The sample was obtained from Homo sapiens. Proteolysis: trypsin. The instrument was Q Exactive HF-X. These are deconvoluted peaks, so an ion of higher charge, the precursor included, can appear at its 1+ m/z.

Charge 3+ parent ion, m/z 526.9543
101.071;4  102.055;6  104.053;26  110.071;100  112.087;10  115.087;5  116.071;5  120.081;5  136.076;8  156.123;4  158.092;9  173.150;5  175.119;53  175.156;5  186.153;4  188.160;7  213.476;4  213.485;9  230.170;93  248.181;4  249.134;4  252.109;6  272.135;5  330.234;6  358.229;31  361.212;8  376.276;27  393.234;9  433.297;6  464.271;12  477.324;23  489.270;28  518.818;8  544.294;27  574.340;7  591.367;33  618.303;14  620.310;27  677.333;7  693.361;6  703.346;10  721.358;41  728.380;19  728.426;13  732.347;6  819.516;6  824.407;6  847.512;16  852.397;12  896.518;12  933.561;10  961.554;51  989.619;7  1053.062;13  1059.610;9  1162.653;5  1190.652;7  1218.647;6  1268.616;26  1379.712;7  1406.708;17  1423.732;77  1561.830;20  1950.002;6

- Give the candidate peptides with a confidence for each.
  1) (tmt)-MK(tmt)ENPMTNR 95%

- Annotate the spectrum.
  - 175.119: y1 +R
- 618.303: y5
- 732.347: y6 +N
- 1218.647: y8 +K(tmt)E
- 361.212: b1 +(tmt)-M
- 847.512: b3 +K(tmt)E
- 961.554: b4 +N
- 158.092: y1-NH3
- 272.135: y2-NH3
- 819.516: a3
- 933.561: a4
- 102.055: imm. E
- 104.053: imm. M
- 112.087: imm. R-NH3
- 230.170: tag ion

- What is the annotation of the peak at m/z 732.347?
  m/z 732.347 is labelled y6, which refers to the last 6 residues (NPMTNR), charge 1+.

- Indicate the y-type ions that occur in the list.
  y1, y5, y6 and y8.

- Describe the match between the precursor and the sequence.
  Since the calculated m/z is 526.9547, the error works out to -0.8 ppm.